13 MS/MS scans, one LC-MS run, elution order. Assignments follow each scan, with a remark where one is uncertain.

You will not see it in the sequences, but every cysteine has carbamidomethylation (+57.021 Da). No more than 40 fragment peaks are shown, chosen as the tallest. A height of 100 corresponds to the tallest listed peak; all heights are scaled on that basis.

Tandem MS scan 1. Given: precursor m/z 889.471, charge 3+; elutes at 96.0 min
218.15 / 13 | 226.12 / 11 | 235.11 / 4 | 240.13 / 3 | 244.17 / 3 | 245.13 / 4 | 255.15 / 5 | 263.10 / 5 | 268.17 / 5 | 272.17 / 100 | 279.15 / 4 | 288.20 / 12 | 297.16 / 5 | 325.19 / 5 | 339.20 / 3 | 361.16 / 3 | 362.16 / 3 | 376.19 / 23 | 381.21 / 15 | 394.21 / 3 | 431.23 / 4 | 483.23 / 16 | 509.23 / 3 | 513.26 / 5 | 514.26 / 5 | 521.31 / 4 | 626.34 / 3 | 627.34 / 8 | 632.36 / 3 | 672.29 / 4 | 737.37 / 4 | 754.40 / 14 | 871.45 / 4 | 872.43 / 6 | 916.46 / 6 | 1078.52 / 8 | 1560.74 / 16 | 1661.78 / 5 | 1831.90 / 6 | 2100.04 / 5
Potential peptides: {"APQPAVGLTPPSSAPAAAAAADPNRDPR": 0.60, "something unlisted": 0.40}
Interpreted peaks: int. PQ at 226.12 | int. APA at 240.13 | y2-17 at 255.15 | int. PAV at 268.17 | y2 at 272.17 | b3-18 at 279.15 | b3 at 297.16 | int. PAVG at 325.19 | b4 at 394.21 | int. DPNR at 483.23 | y6-17 at 737.37 | y6 at 754.40 | y19^2 at 916.46 | y19 at 1831.90

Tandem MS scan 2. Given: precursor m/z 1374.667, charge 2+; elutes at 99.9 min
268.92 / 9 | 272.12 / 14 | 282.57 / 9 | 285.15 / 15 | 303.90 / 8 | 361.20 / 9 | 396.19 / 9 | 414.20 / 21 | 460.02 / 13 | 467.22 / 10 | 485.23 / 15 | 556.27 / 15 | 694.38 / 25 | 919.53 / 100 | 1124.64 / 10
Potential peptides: {"AAEAAAAAAAEESGEEITADPKPHVWR": 0.90}
Modified residues: none
Chemical formula: C118H182N34O42
Backbone bonds with an ion: 7 of 26
Taxon: Chlamydomonas reinhardtii
Interpreted peaks: b3 at 272.12 | int. AAAA at 285.15 | y2 at 361.20 | b5-18 at 396.19 | b5 at 414.20 | b6-18 at 467.22 | b6 at 485.23 | b7 at 556.27 | y5 at 694.38 | y7 at 919.53

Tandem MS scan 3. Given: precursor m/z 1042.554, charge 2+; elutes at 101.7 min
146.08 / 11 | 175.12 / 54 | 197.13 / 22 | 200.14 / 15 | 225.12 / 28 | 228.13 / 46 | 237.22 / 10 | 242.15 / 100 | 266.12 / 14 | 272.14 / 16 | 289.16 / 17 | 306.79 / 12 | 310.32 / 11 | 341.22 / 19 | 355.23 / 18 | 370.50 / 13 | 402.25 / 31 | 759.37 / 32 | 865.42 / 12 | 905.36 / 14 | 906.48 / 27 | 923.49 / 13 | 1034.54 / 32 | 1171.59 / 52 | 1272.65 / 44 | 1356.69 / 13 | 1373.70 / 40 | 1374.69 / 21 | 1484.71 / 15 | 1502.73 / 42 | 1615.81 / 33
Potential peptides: {"LQLNLETTHQNYQVINR": 0.99}
Modified residues: none
Chemical formula: C90H146N28O29
Backbone bonds with an ion: 12 of 16
Interpreted peaks: y1 at 175.12 | int. LN-28 at 200.14 | b2-17 at 225.12 | int. LN at 228.13 | b2 at 242.15 | int. HQ at 266.12 | y2-17 at 272.14 | y2 at 289.16 | int. LNL at 341.22 | b3 at 355.23 | y3 at 402.25 | y14^2 at 865.42 | y7 at 906.48 | y8 at 1034.54 | y9 at 1171.59 | y10 at 1272.65 | y11 at 1373.70 | y12-18 at 1484.71 | y12 at 1502.73 | y13 at 1615.81

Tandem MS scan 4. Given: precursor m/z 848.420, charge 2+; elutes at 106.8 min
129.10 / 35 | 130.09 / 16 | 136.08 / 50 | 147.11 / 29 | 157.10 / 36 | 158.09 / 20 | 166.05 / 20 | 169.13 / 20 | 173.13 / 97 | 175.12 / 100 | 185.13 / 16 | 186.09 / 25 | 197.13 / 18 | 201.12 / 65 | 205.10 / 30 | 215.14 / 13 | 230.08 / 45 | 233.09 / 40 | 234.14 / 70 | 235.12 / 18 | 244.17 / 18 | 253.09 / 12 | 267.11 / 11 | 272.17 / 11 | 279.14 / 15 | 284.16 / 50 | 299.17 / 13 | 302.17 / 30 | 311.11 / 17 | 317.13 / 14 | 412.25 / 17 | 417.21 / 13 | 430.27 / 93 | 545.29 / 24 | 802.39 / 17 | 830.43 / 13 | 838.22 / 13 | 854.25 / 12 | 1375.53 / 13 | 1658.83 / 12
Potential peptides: {"SITMGQLYGAEDPVSK": 0.90}
Modified residues: none
Chemical formula: C73H118N18O26S
Backbone bonds with an ion: 7 of 15
Interpreted peaks: y1-18 at 129.10 | y1-17 at 130.09 | immonium Y at 136.08 | y1 at 147.11 | int. GQ-28 at 158.09 | int. PV-28 at 169.13 | a2 at 173.13 | int. GQ at 186.09 | int. PV at 197.13 | b2 at 201.12 | int. TM-28 at 205.10 | int. IT at 215.14 | int. TM at 233.09 | y2 at 234.14 | b3-18 at 284.16 | int. GQL at 299.17 | b3 at 302.17 | int. MGQ at 317.13 | y4-18 at 412.25 | y4 at 430.27 | y5 at 545.29 | y8 at 802.39

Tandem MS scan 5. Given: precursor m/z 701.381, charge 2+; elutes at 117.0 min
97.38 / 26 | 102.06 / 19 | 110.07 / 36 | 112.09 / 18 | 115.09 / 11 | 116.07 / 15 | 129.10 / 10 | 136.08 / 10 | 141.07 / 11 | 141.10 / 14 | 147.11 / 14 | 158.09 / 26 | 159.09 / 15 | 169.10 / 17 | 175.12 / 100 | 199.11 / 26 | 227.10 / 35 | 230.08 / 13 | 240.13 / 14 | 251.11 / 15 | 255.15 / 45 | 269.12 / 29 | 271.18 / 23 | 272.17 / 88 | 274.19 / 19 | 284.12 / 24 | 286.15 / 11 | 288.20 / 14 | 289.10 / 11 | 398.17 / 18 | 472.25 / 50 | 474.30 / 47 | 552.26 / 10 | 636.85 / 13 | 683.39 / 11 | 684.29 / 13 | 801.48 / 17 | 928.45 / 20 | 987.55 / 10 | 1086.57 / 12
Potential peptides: {"EREWVLDSVIR": 0.99}
Modified residues: none
Chemical formula: C62H100N18O19
Backbone bonds with an ion: 7 of 10
Taxon: Chlamydomonas reinhardtii
Interpreted peaks: a1 at 102.06 | immonium R-17 at 112.09 | y1-17 at 158.09 | immonium W at 159.09 | y1 at 175.12 | b2-17 at 269.12 | y2-17 at 271.18 | b2 at 286.15 | y2 at 288.20 | b3-17 at 398.17 | y4 at 474.30 | y10^2 at 636.85 | y7 at 801.48 | b7 at 928.45 | y8 at 987.55

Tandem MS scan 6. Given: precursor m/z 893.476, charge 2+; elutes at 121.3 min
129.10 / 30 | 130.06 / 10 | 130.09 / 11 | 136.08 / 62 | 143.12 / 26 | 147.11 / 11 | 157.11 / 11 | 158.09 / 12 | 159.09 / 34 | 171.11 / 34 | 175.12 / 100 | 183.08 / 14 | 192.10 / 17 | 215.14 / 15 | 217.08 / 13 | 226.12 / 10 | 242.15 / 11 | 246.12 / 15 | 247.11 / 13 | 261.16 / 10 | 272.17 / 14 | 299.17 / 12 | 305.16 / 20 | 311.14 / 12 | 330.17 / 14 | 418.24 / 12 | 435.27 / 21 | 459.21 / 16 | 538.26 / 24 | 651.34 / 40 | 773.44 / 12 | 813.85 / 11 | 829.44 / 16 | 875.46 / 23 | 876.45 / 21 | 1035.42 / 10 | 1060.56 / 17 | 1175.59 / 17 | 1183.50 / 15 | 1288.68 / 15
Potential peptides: {"GLQAQLDEASGEVVTLR": 0.90}
Modified residues: none
Chemical formula: C75H128N22O28
Backbone bonds with an ion: 7 of 16
Taxon: Chlamydomonas reinhardtii
Interpreted peaks: a2 at 143.12 | y1-18 at 157.11 | y1-17 at 158.09 | b2 at 171.11 | y1 at 175.12 | b3 at 299.17 | y7 at 773.44 | y10 at 1060.56 | y11 at 1175.59 | y12 at 1288.68

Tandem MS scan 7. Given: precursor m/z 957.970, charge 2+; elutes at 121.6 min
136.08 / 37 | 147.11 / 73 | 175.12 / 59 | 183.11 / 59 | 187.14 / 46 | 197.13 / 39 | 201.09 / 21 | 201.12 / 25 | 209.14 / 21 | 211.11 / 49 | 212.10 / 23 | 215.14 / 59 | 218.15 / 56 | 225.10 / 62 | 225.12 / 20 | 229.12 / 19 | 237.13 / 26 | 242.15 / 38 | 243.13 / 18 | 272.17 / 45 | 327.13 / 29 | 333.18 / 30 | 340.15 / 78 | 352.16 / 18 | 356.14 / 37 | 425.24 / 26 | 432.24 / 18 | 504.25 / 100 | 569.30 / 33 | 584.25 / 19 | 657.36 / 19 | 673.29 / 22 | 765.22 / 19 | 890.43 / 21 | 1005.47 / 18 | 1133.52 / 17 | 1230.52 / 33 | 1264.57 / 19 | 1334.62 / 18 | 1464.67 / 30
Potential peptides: {"TLVHSLMEAATAADGAGGSR": 0.90}
Modified residues: none
Chemical formula: C78H131N25O29S
Backbone bonds with an ion: 6 of 19
Taxon: Chlamydomonas reinhardtii
Interpreted peaks: y1 at 175.12 | a2 at 187.14 | b2-18 at 197.13 | b2 at 215.14 | y6 at 504.25 | y8-17 at 673.29 | y13 at 1133.52 | y14 at 1264.57 | y16 at 1464.67

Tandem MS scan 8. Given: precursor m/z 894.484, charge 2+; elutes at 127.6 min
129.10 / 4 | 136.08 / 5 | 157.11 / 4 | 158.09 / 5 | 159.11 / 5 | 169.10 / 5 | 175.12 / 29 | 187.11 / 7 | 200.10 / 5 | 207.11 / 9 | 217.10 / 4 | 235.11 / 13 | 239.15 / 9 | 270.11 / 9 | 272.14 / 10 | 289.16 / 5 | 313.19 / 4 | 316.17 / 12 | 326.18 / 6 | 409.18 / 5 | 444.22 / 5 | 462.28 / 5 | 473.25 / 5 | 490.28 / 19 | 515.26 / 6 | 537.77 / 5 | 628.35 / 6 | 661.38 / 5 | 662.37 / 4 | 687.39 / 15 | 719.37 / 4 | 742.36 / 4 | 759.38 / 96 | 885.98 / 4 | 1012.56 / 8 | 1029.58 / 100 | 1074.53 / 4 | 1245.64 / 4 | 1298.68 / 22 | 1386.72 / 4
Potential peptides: {"FSVRPGDPFAQALINR": 0.90}
Modified residues: none
Chemical formula: C81H126N24O22
Backbone bonds with an ion: 7 of 15
Taxon: Chlamydomonas reinhardtii
Interpreted peaks: y1-18 at 157.11 | y1-17 at 158.09 | int. SV-28 at 159.11 | int. SV-18 at 169.10 | y1 at 175.12 | int. SV at 187.11 | int. AQ at 200.10 | a2 at 207.11 | b2-18 at 217.10 | b2 at 235.11 | int. PGD at 270.11 | y2-17 at 272.14 | y2 at 289.16 | int. QAL at 313.19 | b3-18 at 316.17 | int. PFAQ at 444.22 | a4 at 462.28 | b4-17 at 473.25 | b4 at 490.28 | int. PFAQA at 515.26 | b10^2 at 537.77 | int. PFAQAL at 628.35 | b7 at 759.38 | y9-17 at 1012.56 | y9 at 1029.58 | b10 at 1074.53 | y12 at 1298.68 | b13 at 1386.72

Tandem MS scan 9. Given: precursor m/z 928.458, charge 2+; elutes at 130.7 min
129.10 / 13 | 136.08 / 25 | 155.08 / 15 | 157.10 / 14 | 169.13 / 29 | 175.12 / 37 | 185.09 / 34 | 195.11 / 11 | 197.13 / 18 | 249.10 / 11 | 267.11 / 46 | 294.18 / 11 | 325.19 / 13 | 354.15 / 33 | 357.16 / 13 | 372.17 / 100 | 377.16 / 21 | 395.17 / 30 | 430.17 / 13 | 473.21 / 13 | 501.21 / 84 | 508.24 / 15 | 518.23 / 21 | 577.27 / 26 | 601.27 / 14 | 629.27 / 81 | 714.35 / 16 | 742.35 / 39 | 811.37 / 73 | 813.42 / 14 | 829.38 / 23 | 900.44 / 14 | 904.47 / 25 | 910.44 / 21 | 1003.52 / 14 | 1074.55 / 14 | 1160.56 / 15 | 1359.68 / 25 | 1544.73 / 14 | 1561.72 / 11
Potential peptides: {"GAPSPSPGMAVAMAAAGSAVR": 0.60, "something unlisted": 0.40}
Interpreted peaks: y1 at 175.12 | y10 at 904.47 | y11 at 1003.52 | y15 at 1359.68

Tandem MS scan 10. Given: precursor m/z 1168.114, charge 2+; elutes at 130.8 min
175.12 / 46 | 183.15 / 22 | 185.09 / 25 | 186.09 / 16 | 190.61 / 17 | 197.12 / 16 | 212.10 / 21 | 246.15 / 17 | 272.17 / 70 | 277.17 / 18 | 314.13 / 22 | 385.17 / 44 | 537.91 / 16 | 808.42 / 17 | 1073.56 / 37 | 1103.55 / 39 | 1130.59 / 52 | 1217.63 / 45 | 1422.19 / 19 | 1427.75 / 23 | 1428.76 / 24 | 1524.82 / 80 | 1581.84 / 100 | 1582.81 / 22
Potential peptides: {"GGAAPSEALGPPISGPPASALQAYR": 0.90}
Modified residues: none
Chemical formula: C103H163N29O33
Backbone bonds with an ion: 9 of 24
Taxon: Chlamydomonas reinhardtii
Interpreted peaks: y1 at 175.12 | int. PS at 185.09 | b3 at 186.09 | int. PSE at 314.13 | int. APSE at 385.17 | y7 at 808.42 | y10 at 1073.56 | y11 at 1130.59 | y12 at 1217.63 | y14 at 1427.75 | y15 at 1524.82 | y16 at 1581.84

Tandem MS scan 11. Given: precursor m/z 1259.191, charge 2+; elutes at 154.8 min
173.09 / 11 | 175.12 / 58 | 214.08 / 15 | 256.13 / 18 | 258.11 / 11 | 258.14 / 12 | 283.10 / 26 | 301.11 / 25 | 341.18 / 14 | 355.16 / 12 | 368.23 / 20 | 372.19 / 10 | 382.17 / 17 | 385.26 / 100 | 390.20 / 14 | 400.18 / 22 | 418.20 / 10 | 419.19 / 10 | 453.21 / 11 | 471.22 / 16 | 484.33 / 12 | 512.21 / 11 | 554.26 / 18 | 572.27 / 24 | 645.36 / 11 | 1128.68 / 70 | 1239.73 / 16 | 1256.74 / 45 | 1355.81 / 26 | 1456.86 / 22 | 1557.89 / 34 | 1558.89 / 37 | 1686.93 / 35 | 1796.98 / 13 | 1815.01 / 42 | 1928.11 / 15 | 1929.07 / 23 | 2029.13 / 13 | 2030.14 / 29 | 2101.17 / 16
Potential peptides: {"SGSSVATIQETTVQPYGTLLVPLR": 0.99}
Modified residues: none
Chemical formula: C111H185N29O37
Backbone bonds with an ion: 13 of 23
Taxon: Chlamydomonas reinhardtii
Interpreted peaks: int. AT at 173.09 | y1 at 175.12 | b3-18 at 214.08 | int. QE at 258.11 | int. SVA at 258.14 | b4-18 at 301.11 | y3-17 at 368.23 | y3 at 385.26 | a5 at 390.20 | b5-18 at 400.18 | b5 at 418.20 | int. PYGT at 419.19 | b6-18 at 471.22 | y4 at 484.33 | b7-18 at 572.27 | int. PYGTLL at 645.36 | y10 at 1128.68 | y11-17 at 1239.73 | y11 at 1256.74 | y12 at 1355.81 | y13 at 1456.86 | y14 at 1557.89 | y14 isotope at 1558.89 | y15 at 1686.93 | y16-18 at 1796.98 | y16 at 1815.01 | y17 at 1928.11 | y18 at 2029.13 | y18 isotope at 2030.14

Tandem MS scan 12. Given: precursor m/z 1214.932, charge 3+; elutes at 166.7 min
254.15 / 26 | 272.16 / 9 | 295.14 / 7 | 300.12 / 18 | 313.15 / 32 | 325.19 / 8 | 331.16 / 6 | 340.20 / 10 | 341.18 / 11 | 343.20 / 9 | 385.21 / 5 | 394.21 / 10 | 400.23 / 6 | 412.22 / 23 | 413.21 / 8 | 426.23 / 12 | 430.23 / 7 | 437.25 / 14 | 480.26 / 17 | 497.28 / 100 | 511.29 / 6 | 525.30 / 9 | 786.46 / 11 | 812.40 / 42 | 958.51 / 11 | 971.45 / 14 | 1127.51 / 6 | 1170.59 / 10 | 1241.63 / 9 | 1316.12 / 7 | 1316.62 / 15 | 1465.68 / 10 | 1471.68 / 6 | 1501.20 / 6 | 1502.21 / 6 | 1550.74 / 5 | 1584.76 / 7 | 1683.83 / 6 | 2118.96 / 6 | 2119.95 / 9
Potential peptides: {"ISAATVVAPSDLFSLNDETGELERAEDWEPPAGR": 0.90}
Modified residues: none
Chemical formula: C158H244N42O57
Backbone bonds with an ion: 11 of 33
Taxon: Chlamydomonas reinhardtii
Interpreted peaks: b3-18 at 254.15 | b3 at 272.16 | int. PSD at 300.12 | b4-18 at 325.19 | int. SAAT at 331.16 | b4 at 343.20 | y4 at 400.23 | int. PSDL at 413.21 | b5-18 at 426.23 | y5-17 at 480.26 | y5 at 497.28 | b6-18 at 525.30 | y7 at 812.40 | y17^2 at 971.45 | y10 at 1127.51 | y23^2 at 1316.12 | y23^2 isotope at 1316.62 | y26^2 at 1465.68 | y27^2 at 1501.20 | y28^2 at 1550.74

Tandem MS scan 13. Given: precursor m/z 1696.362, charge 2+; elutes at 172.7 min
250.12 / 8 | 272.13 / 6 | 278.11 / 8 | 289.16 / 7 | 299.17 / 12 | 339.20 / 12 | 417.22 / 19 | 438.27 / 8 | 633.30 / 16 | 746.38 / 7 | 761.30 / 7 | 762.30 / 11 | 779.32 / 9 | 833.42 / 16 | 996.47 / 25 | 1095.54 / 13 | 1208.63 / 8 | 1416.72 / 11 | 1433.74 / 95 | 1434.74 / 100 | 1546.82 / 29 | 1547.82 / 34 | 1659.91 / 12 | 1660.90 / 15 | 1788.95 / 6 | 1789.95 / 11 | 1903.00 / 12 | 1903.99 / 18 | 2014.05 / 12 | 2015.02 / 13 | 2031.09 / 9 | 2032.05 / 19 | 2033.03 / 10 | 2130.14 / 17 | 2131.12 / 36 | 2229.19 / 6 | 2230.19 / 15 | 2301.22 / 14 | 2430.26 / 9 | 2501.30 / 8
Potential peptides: {"LANYSDDLAEAVVQNEILPQLVYSLSEQNR": 0.99}
Modified residues: none
Chemical formula: C148H235N39O52
Backbone bonds with an ion: 17 of 29
Interpreted peaks: int. NY-28 at 250.12 | int. NY at 278.11 | y2 at 289.16 | b3 at 299.17 | int. LPQ at 339.20 | y3 at 417.22 | int. PQLV at 438.27 | y5 at 633.30 | y6 at 746.38 | b7-18 at 761.30 | b7-17 at 762.30 | b7 at 779.32 | y7 at 833.42 | y8 at 996.47 | y9 at 1095.54 | y10 at 1208.63 | y12-17 at 1416.72 | y12 at 1433.74 | y12 isotope at 1434.74 | y13 at 1546.82 | y13 isotope at 1547.82 | y14 at 1659.91 | y14 isotope at 1660.90 | y15 at 1788.95 | y15 isotope at 1789.95 | y16 at 1903.00 | y16 isotope at 1903.99 | y18 at 2130.14 | y18 isotope at 2131.12 | y19 at 2229.19 | y19 isotope at 2230.19

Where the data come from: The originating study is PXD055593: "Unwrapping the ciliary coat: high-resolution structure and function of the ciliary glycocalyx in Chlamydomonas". Organism(s): Chlamydomonas reinhardtii. enzyme=trypsin. Fragmentation: HCD; instrument: Q Exactive HF.